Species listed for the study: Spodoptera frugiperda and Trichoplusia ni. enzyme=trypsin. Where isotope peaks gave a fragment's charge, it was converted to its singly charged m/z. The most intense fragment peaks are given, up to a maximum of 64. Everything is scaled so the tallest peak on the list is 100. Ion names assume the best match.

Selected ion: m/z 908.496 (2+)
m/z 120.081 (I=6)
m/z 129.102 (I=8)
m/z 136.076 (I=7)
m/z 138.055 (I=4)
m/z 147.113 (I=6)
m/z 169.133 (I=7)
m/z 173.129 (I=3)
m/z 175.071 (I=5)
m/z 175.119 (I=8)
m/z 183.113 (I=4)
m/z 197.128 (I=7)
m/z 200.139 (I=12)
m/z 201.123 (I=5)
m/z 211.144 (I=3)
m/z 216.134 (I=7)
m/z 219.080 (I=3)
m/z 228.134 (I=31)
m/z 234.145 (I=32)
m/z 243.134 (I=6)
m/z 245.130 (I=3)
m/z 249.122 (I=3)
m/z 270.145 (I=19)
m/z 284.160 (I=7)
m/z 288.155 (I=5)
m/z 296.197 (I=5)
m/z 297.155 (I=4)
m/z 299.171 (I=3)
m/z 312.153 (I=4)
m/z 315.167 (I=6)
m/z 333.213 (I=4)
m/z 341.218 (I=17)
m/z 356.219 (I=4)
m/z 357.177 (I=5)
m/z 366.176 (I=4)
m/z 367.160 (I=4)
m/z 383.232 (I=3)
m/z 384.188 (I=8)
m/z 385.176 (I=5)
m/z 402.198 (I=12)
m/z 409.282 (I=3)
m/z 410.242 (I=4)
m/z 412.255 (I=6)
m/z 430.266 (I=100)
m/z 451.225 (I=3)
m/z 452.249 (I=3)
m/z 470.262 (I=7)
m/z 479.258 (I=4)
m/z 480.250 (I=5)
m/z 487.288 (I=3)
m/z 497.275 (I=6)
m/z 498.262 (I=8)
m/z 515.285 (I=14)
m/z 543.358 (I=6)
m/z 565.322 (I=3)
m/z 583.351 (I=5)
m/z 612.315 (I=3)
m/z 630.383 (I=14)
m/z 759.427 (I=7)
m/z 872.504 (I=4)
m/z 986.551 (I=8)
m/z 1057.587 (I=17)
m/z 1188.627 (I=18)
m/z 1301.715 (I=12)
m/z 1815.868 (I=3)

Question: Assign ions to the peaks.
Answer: y1-H2O 129.102; y1 147.113; internal PV-CO 169.133; internal SI-CO 173.129; b2 175.071; internal SI-H2O 183.113; internal PV 197.128; internal IN-CO 200.139; internal SI 201.123; internal LP 211.144; y2-H2O 216.134; internal IN 228.134; y2 234.145; internal LE 243.134; internal LM 245.130; b3-H2O 270.145; internal PVS 284.160; b3 288.155; internal SIN-H2O 297.155; internal ANL 299.171; internal SIN 315.167; y3 333.213; internal INL 341.218; internal NLE 357.177; b4-H2O 384.188; b4-NH3 385.176; b4 402.198; y4-H2O 412.255; y4 430.266; a5 487.288; b5-H2O 497.275; b5-NH3 498.262; b5 515.285; y6 630.383; y7 759.427; y8 872.504; y9 986.551; y11 1188.627; y12 1301.715

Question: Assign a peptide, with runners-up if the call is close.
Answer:
- SSINLLMANLESLPVSK (0.99)